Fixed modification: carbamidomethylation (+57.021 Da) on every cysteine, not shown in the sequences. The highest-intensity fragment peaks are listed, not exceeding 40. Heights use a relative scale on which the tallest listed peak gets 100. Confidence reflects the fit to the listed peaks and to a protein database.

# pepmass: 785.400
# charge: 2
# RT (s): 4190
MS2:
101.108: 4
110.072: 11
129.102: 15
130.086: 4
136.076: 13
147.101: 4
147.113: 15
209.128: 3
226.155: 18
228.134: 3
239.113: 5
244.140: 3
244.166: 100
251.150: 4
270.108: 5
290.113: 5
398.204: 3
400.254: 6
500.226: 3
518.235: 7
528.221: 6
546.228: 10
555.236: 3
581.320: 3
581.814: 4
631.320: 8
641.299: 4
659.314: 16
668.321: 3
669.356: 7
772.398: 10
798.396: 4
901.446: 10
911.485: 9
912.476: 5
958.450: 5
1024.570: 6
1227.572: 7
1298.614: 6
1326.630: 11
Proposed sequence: GSYTHLIEGPDGVPK (prob. 99%)
Mods: none
Elemental formula: C70H108N18O23
Matched intensity: 89%
Protein: Uncharacterized protein (CHLRE_12g485000v5, A8JHR6)
Position in protein: 25-39
Precursor neutral mass: 1568.785 Da
Order taken from the database: G1-T4, P10-D11
Labelled peaks: y2 at 244.166; y2-H2O at 226.155; b6 at 659.314; y1-H2O at 129.102; y1 at 147.113; imm(Y) at 136.076; imm(H) at 110.072; b13 at 1326.630; b8 at 901.446; b7 at 772.398; b5 at 546.228; y9 at 911.485; a6 at 631.320; y7 at 669.356; b12 at 1227.572; a5 at 518.235; b5-H2O at 528.221; y10 at 1024.570; y4 at 400.254; b3-H2O at 290.113; int(TH) at 239.113; b9 at 958.450; int(GPD) at 270.108; int(HL) at 251.150; y1-NH3 at 130.086; imm(K) at 101.108; y8 at 798.396; b6-H2O at 641.299; y11++ at 581.320

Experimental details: The sample material stems from Chlamydomonas reinhardtii. The proteins had been digested by trypsin. Data were collected with HCD fragmentation on Q Exactive HF.